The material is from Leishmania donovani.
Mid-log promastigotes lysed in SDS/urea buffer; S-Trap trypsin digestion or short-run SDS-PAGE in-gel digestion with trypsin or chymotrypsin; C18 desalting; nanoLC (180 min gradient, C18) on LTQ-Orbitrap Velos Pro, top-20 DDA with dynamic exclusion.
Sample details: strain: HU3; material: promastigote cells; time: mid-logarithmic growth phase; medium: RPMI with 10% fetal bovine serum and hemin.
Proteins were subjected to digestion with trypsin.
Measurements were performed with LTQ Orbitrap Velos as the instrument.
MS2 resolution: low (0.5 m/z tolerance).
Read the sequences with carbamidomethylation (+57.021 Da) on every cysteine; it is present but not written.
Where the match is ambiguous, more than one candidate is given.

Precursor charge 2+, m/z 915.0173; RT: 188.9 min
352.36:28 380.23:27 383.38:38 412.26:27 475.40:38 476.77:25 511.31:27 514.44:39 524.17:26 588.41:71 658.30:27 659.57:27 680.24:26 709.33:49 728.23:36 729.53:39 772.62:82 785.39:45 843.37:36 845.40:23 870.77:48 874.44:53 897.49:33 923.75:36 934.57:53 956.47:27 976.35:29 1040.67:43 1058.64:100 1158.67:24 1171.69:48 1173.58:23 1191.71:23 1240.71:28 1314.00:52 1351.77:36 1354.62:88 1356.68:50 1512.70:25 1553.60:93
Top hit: EAAMIALAALQSAIGTAVK
ID confidence: highly likely
Modified residues: none
Explained intensity: 28%
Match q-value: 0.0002
From protein: Proteasome subunit alpha type (Pa, Q9UAB4)
Location: 197-215
Observed mass: 1828.020 Da
Residues whose order the peaks leave open: E1-I5, A6-A8, A9-L10, Q11-S12, G15-T16, A17-K19
Peak annotations: 475.40: y5, 588.41: y6, 659.57: y7, 874.44: y9, 1058.64: y11, 1314.00: y14, 1354.62: b14, 1512.70: b16